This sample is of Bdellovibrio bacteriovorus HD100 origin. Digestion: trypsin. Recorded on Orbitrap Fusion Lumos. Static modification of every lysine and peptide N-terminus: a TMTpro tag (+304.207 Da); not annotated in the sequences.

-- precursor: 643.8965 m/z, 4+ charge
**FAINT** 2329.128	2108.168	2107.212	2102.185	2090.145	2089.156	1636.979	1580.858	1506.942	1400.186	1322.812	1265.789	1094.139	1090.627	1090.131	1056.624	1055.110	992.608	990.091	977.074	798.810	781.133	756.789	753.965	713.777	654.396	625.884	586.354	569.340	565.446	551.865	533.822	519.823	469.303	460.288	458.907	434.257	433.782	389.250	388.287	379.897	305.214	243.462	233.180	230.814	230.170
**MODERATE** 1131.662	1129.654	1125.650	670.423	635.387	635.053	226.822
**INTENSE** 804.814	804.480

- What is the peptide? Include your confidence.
    EKAEALGYKPLATIR - 99%

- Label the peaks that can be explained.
  * 305.214 = intact tag
* 389.250 = y3
* 433.782 = b2++
* 434.257 = b1
* 460.288 = y4
* 469.303 = b3++
* 533.822 = b4++
* 551.865 = y7++
* 569.340 = b5++
* 625.884 = b6++
* 635.053 = b9+++
* 635.387 = b9+++ isotope
* 654.396 = b7++
* 670.423 = y6
* 713.777 = y14+++
* 753.965 = y11++
* 1265.789 = y8
* 1322.812 = y9
* 1506.942 = y11

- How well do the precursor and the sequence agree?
  The m/z should be 643.8965 in theory, so the error is 0.0 ppm.